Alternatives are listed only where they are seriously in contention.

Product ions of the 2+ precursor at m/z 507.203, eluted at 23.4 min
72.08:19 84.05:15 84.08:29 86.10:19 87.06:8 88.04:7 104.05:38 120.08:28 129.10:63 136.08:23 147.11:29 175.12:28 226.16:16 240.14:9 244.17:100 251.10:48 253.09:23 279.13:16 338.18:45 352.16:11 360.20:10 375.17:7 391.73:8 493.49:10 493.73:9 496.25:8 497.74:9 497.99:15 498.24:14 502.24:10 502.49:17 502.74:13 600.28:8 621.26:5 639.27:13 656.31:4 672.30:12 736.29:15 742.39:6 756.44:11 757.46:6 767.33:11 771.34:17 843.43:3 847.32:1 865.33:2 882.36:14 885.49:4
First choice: MDQDADYR
Confidence in the match: 0.98
Chemical formula: C40H60N12O17S
Monoisotopic mass: 1012.3920 Da
Explained intensity: 25%
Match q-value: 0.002
Protein's organism: Mus musculus
Residues whose order the peaks leave open: D4-D6
Peak annotations: 175.12 -> y1, 338.18 -> y2, 639.27 -> y5, 767.33 -> y6, 882.36 -> y7, 621.26 -> y5-H2O, 375.17 -> y6-H2O^2+, 865.33 -> y7-NH3, 84.05 -> Imm-Q-NH3, 88.04 -> Imm-D, 104.05 -> Imm-M, 136.08 -> Imm-Y

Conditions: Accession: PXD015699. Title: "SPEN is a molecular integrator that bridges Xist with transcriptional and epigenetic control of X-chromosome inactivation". The sample under study is from Mus musculus. Digestion protease: trypsin. Which instrument and fragmentation? Q Exactive HF-X and HCD.